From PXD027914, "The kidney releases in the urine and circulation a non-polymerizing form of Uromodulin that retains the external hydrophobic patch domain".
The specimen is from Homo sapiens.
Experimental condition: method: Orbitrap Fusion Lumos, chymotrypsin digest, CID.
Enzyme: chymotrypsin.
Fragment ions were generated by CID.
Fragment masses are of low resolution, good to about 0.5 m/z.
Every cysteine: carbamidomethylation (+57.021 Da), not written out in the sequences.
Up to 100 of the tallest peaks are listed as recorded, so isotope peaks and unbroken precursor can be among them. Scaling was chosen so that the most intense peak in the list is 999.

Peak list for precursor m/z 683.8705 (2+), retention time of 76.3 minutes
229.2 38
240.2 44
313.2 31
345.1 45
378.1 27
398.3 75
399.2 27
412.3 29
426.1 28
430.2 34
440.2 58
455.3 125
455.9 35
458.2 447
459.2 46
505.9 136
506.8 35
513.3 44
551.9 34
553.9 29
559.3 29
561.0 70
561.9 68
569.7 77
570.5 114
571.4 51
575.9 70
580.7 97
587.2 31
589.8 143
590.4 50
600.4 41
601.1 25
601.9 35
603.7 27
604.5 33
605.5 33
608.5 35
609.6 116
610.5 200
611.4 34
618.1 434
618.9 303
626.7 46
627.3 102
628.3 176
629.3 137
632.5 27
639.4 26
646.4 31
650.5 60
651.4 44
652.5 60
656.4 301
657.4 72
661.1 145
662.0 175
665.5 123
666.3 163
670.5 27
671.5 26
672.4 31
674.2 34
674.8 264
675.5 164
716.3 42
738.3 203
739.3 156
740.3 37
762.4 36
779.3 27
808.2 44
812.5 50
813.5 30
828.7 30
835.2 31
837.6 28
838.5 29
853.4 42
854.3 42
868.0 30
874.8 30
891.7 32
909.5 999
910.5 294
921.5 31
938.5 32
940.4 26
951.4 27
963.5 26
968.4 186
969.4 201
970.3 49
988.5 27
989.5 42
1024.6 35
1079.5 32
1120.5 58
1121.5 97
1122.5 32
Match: LDGGDPPRLGTVGL
Confidence in the match: secure
Next best: none close
Mods: none
Elemental formula: C59H99N17O20
Calculated mass: 1365.7252 Da
Neutral mass: 1365.726 Da
Peptide ends: one end was not made by the enzyme
Stretches of unproven order: P7-R8, G10-T11, G13-L14
Assigned peaks: 229.2 b2, 430.2 a5, 440.2 b5-H2O, 455.3 y9^2, 458.2 b5, 459.2 b5 iso1, 559.3 y6, 589.8 b12^2, 618.1 b13^2 or y13-H2O^2, 627.3 y13^2, 674.8 precursor-H2O^2, 808.2 b8, 812.5 y8, 813.5 y8 iso1, 909.5 y9, 910.5 y9 iso1, 921.5 b9, 1024.6 y10, 1079.5 b11, 1121.5 y12-NH3, 1122.5 y12-NH3 iso1